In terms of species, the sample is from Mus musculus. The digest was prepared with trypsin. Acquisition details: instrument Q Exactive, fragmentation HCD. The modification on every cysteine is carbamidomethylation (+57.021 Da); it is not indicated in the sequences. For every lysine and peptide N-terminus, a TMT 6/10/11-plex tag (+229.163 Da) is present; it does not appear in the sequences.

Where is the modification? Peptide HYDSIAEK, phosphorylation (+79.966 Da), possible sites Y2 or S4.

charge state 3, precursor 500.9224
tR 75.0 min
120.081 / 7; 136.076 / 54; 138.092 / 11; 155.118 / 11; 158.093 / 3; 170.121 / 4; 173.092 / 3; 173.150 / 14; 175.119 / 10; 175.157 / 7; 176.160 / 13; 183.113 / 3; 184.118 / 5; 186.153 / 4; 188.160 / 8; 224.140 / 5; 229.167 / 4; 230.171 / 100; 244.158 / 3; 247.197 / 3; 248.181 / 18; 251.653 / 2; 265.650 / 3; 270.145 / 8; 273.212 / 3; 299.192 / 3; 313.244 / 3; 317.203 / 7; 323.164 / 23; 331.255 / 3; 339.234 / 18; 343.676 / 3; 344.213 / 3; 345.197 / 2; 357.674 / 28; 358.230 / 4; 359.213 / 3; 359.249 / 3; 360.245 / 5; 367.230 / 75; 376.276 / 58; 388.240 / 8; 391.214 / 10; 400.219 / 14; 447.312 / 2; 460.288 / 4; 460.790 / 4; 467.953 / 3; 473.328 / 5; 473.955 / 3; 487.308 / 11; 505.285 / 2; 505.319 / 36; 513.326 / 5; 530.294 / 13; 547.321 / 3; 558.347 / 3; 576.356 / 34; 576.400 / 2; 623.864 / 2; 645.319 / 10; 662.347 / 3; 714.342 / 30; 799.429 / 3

Modified at S4: HYDS[Phospho]IAEK. The site that agrees with b3++ at 323.164, b2 at 530.294 and b3 at 645.319 is S4 and not Y2.

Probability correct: 0.99
Annotated peaks:
imm Y 136.08
b1++ 184.12
intact tag 230.17
y2-H2O++ 244.16
b2++ 265.65
b3++ 323.16
a1 339.23
b4-H3PO4++ 357.67
y1-NH3 359.25
b1 367.23
y1 376.28
y2-H2O 487.31
y2 505.32
b2 530.29
y3-H2O 558.35
y3 576.36
b3 645.32
b4-H3PO4 714.34